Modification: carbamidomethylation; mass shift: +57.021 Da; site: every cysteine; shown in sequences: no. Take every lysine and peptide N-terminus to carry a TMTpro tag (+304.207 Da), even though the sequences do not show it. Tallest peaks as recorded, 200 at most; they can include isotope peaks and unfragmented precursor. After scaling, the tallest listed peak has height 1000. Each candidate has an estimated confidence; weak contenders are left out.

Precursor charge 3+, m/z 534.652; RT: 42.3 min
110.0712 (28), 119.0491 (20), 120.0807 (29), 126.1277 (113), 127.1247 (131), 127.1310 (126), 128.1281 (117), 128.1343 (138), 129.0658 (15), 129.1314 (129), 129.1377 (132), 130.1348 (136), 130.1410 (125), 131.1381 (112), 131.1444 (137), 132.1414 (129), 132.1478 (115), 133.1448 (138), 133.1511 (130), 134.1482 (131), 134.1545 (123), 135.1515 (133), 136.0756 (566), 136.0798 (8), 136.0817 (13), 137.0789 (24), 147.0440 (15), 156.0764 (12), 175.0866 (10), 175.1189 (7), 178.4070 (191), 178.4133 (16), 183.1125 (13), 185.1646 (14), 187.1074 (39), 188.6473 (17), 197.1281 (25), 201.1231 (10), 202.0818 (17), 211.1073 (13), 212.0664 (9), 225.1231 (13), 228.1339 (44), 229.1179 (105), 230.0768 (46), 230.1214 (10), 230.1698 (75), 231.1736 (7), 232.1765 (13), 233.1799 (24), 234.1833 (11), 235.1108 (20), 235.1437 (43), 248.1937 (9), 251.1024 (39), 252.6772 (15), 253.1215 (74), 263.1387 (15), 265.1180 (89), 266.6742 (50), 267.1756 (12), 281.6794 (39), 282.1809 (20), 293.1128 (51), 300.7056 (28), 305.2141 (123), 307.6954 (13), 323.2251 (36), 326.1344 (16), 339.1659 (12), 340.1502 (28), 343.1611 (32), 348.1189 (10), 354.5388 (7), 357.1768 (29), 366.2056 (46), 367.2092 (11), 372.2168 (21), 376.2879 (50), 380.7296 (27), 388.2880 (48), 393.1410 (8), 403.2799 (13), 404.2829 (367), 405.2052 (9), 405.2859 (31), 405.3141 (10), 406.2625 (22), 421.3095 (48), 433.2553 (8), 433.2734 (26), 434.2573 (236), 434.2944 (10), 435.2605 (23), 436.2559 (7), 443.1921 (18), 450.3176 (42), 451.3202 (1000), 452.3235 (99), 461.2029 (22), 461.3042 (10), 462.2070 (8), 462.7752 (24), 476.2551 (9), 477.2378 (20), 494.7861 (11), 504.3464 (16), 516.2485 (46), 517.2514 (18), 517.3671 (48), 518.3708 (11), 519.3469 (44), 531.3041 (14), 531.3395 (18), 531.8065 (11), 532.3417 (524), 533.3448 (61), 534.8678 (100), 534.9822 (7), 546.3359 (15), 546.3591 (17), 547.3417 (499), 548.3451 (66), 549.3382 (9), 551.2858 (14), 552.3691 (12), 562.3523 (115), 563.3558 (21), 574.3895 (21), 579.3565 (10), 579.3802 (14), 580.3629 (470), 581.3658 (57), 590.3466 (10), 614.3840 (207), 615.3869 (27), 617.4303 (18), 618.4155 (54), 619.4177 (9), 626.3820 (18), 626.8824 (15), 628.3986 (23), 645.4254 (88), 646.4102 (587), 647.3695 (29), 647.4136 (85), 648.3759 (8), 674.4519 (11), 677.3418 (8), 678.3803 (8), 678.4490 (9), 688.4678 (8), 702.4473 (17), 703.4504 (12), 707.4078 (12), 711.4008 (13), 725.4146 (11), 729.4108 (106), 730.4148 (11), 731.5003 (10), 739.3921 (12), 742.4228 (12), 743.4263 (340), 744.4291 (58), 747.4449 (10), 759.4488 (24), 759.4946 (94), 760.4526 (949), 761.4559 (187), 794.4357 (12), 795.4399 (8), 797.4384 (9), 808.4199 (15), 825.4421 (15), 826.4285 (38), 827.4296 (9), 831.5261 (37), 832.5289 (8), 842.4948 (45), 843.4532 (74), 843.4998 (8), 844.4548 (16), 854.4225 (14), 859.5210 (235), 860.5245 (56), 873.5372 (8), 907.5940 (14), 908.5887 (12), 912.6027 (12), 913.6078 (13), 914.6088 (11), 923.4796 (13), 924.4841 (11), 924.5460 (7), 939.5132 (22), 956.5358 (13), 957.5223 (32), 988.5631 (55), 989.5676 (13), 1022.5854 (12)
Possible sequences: {"VQIDVYEK": "almost certain"}
Calculated monoisotopic mass: 1600.9322 Da
Cleavages seen: 7 of 7
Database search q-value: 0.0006
Protein match: Prenylcysteine oxidase 1-like (PCYOX1L, Q8NBM8)
Residues: 53-60
Species: Homo sapiens
Matched peaks: reporter 126.1277, reporter 127.1247, reporter 127.1310, reporter 128.1281, reporter 128.1343, reporter 129.1314, reporter 129.1377, reporter 130.1348, reporter 130.1410, reporter 131.1381, reporter 131.1444, reporter 132.1414, reporter 132.1478, reporter 133.1448, reporter 133.1511, reporter 134.1482, reporter 134.1545, reporter 135.1515, imm. Y 136.0756, imm. Y isotope 137.0789, internal-ID-CO 201.1231, internal-ID 229.1179, internal-ID isotope 230.1214, internal-VY-CO 235.1437, internal-VY 263.1387, internal-YE-CO 265.1180, y2-H2O 2+ 281.6794, y2-H2O 2+ isotope 282.1809, internal-YE 293.1128, whole tag 305.2141, internal-QID 357.1768, y3 2+ 372.2168, a1 376.2879, b1 404.2829, b1 isotope 405.2859, y1-NH3 434.2944, y1 451.3202, y1 isotope 452.3235, a2 504.3464, b2 532.3417, b2 isotope 533.3448, y2-H2O 562.3523, y2-H2O isotope 563.3558, y2 580.3629, y2 isotope 581.3658, a3 617.4303, b3-NH3 628.3986, b3 645.4254, y3-H2O 725.4146, y3 743.4263, y3 isotope 744.4291, b4 760.4526, b4 isotope 761.4559, a5 831.5261, a5 isotope 832.5289, y4 842.4948, y4 isotope 843.4998, b5 859.5210, b5 isotope 860.5245, y5-H2O 939.5132, y5 957.5223, b6 1022.5854

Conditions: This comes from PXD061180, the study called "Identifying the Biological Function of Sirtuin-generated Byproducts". Organism of origin: Homo sapiens. Recorded for this sample: strain: HCT116; material: cell lysate; extract: soluble fraction after 48-58 °C heat gradient; multiplexed treatments: water control, O-acetyl-ADP-ribose, ADP-ribose, nicotinamide, NAD, AMP (1 mM each). Digestion of the proteins employed trypsin. Instrument: Orbitrap Fusion Lumos (fragmentation by HCD).